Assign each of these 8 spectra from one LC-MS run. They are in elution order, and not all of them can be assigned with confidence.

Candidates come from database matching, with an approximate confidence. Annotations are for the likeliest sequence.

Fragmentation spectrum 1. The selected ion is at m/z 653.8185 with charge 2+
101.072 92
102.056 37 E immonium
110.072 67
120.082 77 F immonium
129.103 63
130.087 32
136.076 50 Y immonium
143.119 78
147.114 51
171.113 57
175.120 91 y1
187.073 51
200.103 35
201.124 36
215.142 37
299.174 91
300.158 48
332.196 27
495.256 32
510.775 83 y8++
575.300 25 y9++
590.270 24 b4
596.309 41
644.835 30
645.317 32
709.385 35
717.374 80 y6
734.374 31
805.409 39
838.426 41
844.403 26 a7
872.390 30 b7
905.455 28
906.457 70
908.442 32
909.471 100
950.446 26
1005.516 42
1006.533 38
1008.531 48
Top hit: [+27.9949]-EEFRPNAPYR, probability 75%

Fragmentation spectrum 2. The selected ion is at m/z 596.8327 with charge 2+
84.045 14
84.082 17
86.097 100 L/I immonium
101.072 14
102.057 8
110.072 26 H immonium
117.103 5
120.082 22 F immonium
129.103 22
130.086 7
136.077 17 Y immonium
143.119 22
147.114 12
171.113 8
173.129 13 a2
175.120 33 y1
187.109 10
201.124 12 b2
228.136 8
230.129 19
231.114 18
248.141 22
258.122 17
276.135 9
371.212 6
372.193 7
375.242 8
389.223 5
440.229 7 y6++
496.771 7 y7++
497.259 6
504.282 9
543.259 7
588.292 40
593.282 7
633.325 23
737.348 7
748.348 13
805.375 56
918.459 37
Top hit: SIIK[+14.0157]DYFHR, probability 65%

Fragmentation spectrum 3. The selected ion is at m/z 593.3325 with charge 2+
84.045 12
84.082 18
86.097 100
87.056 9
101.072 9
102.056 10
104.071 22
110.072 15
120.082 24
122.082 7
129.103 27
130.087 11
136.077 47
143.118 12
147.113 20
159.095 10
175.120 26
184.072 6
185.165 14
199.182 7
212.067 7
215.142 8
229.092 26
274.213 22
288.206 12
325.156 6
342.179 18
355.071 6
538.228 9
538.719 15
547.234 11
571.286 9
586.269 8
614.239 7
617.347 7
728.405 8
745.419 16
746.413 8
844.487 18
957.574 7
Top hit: no reliable match

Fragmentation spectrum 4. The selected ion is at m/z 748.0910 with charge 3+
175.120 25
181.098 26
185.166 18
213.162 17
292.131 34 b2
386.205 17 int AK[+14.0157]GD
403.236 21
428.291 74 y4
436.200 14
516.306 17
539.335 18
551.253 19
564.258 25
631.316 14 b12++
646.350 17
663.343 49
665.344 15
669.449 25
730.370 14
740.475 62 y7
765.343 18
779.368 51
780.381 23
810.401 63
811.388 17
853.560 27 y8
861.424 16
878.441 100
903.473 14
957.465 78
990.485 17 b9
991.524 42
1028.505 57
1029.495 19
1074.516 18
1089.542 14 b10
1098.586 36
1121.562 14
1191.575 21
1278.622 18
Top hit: YQEALAK[+14.0157]GDVTAQIALQPALK, probability 25%; or YQE[+14.0157]ALAKGDVTAQIALQPALK, probability 10%; or YQEALAKGD[+14.0157]VTAQIALQPALK, probability 5%

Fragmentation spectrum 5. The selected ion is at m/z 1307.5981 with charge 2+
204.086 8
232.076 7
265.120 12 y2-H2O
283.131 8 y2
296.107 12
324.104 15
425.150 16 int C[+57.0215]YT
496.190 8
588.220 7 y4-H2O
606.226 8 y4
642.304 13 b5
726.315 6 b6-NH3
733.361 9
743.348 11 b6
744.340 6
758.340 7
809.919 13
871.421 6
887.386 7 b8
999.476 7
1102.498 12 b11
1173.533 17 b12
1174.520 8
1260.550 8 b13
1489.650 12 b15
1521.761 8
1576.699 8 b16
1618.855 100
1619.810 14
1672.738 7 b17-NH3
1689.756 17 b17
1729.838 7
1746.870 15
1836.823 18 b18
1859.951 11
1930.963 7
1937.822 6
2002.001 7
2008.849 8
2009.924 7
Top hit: GQYVH[+57.0215]TGSSGAASTQSLFTAC[+57.0215]YTY, probability 50%; or [+57.0215]-GQYVHTGSSGAASTQSLFTAC[+57.0215]YTY, probability 20%

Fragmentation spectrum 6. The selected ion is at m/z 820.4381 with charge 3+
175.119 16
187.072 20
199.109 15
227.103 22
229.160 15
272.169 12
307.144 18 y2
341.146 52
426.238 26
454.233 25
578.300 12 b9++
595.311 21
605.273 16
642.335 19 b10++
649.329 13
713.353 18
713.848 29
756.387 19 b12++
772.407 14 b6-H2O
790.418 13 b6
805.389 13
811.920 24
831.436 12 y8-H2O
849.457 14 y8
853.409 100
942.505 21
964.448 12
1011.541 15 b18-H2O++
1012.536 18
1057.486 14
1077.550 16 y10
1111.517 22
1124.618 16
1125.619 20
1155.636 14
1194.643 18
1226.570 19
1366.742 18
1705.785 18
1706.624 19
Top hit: K[+14.0157]AYWQVHLDQVEVASGLTLC[+57.0215]K, probability 35%

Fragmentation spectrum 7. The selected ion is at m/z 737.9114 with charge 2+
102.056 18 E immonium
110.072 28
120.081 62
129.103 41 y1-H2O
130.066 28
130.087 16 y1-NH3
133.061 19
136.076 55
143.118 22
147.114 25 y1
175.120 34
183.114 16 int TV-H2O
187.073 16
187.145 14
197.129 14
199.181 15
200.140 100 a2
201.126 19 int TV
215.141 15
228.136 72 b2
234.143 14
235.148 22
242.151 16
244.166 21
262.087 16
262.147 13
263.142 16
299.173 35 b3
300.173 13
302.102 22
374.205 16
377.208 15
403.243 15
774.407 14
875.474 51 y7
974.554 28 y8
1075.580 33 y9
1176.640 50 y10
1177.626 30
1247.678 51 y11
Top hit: NLATTVTEEILE[+14.0157]K, probability 30%; or NLATTVTE[+14.0157]EILEK, probability 30%; or NLATTVTEE[+14.0157]ILEK, probability 30%

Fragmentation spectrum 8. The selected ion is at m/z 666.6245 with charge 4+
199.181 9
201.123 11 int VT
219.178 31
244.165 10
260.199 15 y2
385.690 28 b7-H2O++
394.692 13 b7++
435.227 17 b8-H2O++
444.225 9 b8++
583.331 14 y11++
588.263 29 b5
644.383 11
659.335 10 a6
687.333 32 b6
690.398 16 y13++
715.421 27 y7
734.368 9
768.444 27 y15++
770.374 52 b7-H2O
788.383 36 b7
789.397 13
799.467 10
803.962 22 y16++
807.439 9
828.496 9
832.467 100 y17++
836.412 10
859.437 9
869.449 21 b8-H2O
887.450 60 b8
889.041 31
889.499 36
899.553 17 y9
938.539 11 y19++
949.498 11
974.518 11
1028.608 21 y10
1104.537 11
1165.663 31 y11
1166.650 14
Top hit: SK[+14.0157]DDQVTVIGAGVTLHEALAAAELLK, probability 55%; or SKD[+14.0157]DQVTVIGAGVTLHEALAAAELLK, probability 15%; or SKDD[+14.0157]QVTVIGAGVTLHEALAAAELLK, probability 15%

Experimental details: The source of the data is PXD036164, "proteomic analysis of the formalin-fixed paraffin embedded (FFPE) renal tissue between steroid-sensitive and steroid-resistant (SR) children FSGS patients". The sample is from Homo sapiens. Conditions of this sample: material: kidney biopsy, formalin-fixed paraffin-embedded; clinical group: focal segmental glomerulosclerosis (children). Digestion protease: trypsin. Instrument: Q Exactive HF (fragmentation by HCD).